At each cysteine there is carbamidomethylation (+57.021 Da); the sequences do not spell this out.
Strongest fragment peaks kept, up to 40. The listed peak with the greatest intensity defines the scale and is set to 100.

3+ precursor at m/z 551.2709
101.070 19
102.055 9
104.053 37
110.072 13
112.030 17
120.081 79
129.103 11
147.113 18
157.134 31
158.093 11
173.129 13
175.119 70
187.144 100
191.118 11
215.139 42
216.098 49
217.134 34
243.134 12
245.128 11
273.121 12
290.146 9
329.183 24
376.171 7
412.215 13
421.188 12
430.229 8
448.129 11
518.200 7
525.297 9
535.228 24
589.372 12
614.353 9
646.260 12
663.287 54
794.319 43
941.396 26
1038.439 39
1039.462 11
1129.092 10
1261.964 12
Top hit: TLSQLAPFMQNMDR (very strong, 99%)
Theoretical neutral mass: 1650.7858 Da
Mass error: +3.1 ppm
Share of listed intensity explained: 80%
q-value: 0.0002
Neutral mass: 1650.791 Da
Peak assignments: 101.070 imm Q | 104.053 imm M | 120.081 imm F | 158.093 y1-NH3 | 175.119 y1 | 187.144 a2 | 215.139 b2 | 216.098 SQ internal | 217.134 PF-CO internal | 245.128 PF internal | 273.121 y2-NH3 | 290.146 y2 | 329.183 LSQ internal | 376.171 PFM internal | 412.215 b4-H2O | 421.188 y3 | 430.229 b4 | 518.200 y4-NH3 | 525.297 b5-H2O | 535.228 y4 | 614.353 b6 | 646.260 y5-NH3 | 663.287 y5 | 794.319 y6 | 941.396 y7 | 1038.439 y8

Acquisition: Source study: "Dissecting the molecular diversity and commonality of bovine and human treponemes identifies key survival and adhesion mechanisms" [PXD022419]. The sample: organism: Treponema pedis; material: cell pellet. Digestion of the proteins employed trypsin. Spectra were acquired on Q Exactive.